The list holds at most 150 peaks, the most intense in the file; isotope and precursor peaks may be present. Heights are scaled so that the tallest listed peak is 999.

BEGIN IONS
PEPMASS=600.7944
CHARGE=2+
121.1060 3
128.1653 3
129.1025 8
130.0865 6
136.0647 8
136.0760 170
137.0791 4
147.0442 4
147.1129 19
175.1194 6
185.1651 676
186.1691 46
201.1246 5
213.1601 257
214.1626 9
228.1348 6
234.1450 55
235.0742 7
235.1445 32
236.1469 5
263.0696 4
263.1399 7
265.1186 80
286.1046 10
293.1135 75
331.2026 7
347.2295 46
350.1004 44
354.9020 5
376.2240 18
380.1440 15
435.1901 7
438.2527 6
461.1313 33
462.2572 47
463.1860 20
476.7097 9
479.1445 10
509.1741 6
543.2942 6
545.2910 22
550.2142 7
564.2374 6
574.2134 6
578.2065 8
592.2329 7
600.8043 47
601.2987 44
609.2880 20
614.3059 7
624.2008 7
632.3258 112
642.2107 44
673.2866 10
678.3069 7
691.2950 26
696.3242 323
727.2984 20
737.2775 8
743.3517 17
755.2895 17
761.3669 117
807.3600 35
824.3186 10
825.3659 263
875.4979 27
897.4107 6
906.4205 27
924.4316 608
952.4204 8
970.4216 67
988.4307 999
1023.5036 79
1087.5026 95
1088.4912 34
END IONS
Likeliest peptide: IVYESM[+15.9949]DLSK
Match confidence: 99%
Molecular formula: C52H85N11O19S
Cleavages seen: 9 of 9
Precursor neutral mass: 1199.574 Da
Residues the ladder does not order: none
Peak identities: y1-18 129.1025, y1-17 130.0865, Y immonium 136.0760, Y immonium+i 137.0791, y1 147.1129, a2 185.1651, a2+i 186.1691, int LS 201.1246, b2 213.1601, b2+i 214.1626, y2 234.1450, int SM[+15.9949] 235.0742, int VY-28 235.1445, int VY-28+i 236.1469, int M[+15.9949]D 263.0696, int VY 263.1399, int YE-28 265.1186, int YE 293.1135, y3 347.2295, int SM[+15.9949]D 350.1004, b3 376.2240, int YES 380.1440, y4 462.2572, int SM[+15.9949]DL 463.1860, int ESM[+15.9949]D 479.1445, y5-64 545.2910, y5 609.2880, y6-64 632.3258, y6-18 678.3069, y6 696.3242, y7-64 761.3669, y7-18 807.3600, y7 825.3659, y8-64 924.4316, y8-18 970.4216, y8 988.4307, y9-64 1023.5036, y9 1087.5026

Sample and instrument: Organisms in this study: Spodoptera frugiperda and Trichoplusia ni. The protein sample was treated with trypsin for digestion. Fragments with a clear isotope pattern were recalculated as singly charged ions.